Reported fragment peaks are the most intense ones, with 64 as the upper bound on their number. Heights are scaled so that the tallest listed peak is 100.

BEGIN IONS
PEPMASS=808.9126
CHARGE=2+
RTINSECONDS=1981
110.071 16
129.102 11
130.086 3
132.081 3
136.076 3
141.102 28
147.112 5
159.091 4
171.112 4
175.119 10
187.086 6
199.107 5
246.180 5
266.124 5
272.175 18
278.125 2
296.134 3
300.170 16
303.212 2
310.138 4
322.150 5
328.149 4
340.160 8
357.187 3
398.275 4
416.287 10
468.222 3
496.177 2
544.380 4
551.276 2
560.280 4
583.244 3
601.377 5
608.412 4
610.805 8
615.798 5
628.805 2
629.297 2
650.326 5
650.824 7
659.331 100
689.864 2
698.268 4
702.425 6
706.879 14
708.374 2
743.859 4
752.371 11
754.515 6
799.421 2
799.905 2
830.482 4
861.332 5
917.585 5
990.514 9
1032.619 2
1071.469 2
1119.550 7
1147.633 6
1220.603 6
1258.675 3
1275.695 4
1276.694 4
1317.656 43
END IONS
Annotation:
m/z 175.119: y1 +R
m/z 303.212: y2 +K
m/z 601.377: y5 +GQL
m/z 702.425: y6 +T
m/z 830.482: y7 +Q
m/z 990.514: y8 +C(+57.02)
m/z 1119.550: y9 +E
m/z 560.280: y9 2+
m/z 1220.603: y10 +T
m/z 610.805: y10 2+
m/z 1317.656: y11 +P
m/z 659.331: y11 2+
m/z 752.371: y12 2+ +W
m/z 300.170: b2 +IW
m/z 551.276: y9-H2O 2+
m/z 650.326: y11-H2O 2+
m/z 650.824: y11-NH3 2+
m/z 743.859: y12-NH3 2+
m/z 272.175: a2
m/z 799.905: precursor-H2O 2+
m/z 171.112: internal-PT-CO
m/z 199.107: internal-PT
m/z 310.138: internal-PTE-H2O
m/z 328.149: internal-PTE
m/z 159.091: immonium W
Assignment: IWPTEC(+57.02)QTGQLKR
Confidence in the match: near certain, 99%
Next best: -
Mods: carbamidomethylation on C6
Precursor error: -2.1 ppm
Backbone bonds with an ion: 10 of 12
Protein: Cilia- and flagella-associated protein 52 (CFAP52, Q8N1V2)
Residues: 194-206
Organism: Homo sapiens
Measured neutral mass: 1615.811 Da
Order not fixed by the main ion series: G9-L11
Probably co-isolated: TTHQDDYPIKGLVK (2+), giving y1 147.112, y2 246.180, b3 340.160, y4 416.287, b4 468.222, y5 544.380, b5 583.244, b6 698.268, y7 754.515, b7 861.332, y8 917.585, b9 1071.469, y10 1147.633, y11 1275.695

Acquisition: The sample derives from Homo sapiens. Conditions of this sample: material: ejaculated spermatozoa. The digestion used trypsin. Fragmentation technique: HCD.